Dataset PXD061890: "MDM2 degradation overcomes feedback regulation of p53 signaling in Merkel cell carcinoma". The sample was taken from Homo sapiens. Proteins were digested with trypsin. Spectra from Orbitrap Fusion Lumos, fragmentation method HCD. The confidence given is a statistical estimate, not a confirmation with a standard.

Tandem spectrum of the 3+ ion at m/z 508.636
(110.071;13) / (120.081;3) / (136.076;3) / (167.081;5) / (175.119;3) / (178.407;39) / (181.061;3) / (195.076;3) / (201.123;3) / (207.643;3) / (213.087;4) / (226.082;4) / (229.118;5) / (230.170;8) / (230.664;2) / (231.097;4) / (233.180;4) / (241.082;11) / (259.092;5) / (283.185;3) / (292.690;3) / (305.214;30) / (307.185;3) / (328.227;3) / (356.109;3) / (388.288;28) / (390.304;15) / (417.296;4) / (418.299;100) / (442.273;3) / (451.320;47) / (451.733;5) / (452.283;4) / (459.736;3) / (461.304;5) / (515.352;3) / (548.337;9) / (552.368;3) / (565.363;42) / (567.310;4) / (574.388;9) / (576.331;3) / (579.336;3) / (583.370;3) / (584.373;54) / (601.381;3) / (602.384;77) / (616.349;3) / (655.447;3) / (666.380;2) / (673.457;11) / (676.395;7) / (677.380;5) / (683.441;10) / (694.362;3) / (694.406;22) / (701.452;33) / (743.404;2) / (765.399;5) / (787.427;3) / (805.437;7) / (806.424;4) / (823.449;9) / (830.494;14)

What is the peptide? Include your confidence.
[+304.2071]-LPSVEENK[+304.2071], very strong, 99%

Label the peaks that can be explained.
201.12 (int. VE-CO); 229.12 (int. VE); 231.10 (int. EE-CO); 241.08 (int. EE-H2O); 259.09 (int. EE); 283.19 (y2++); 305.21 (cleaved tag); 390.30 (a1+); 418.30 (b1+); 451.32 (y1+); 515.35 (b2+); 548.34 (y2-NH3+); 565.36 (y2+); 574.39 (a3+); 584.37 (b3-H2O+); 602.38 (b3+); 673.46 (a4+); 676.40 (y3-H2O+); 677.38 (y3-NH3+); 683.44 (b4-H2O+); 694.41 (y3+); 701.45 (b4+); 805.44 (y4-H2O+); 806.42 (y4-NH3+); 823.45 (y4+); 830.49 (b5+)